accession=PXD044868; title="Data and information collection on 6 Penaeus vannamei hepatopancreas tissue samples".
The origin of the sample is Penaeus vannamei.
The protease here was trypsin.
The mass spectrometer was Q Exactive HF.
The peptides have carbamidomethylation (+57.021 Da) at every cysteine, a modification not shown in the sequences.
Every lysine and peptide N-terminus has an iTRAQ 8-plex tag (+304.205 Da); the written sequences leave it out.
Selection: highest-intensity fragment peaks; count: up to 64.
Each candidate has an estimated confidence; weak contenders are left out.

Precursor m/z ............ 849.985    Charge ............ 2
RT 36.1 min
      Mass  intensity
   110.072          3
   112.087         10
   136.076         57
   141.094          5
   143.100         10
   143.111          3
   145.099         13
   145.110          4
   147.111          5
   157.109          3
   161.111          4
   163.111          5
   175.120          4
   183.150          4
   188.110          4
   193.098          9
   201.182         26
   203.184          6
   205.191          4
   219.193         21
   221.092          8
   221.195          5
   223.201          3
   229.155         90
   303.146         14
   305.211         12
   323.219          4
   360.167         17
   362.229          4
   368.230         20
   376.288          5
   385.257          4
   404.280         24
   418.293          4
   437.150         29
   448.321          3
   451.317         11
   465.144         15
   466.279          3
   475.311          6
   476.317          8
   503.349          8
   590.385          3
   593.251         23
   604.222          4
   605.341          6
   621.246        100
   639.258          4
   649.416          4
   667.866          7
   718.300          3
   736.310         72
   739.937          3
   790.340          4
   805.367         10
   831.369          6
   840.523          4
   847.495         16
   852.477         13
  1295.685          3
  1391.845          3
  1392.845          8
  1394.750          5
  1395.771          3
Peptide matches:
#1 VVSFDPANNK (fairly high, 90%)
Molecular formula: C62[13C]14H123N19[15N]2O22 | Cleavages seen: 5 of 9 | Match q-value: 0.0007 | Measured neutral mass: 1697.955 Da | Stretches of unproven order: F4-D5, P6-N9
Peak assignments:
mz,ion
305.211,intact tag
376.288,a1
404.280,b1
451.317,y1
503.349,b2
590.385,b3
847.495,y5
852.477,b5
1295.685,y9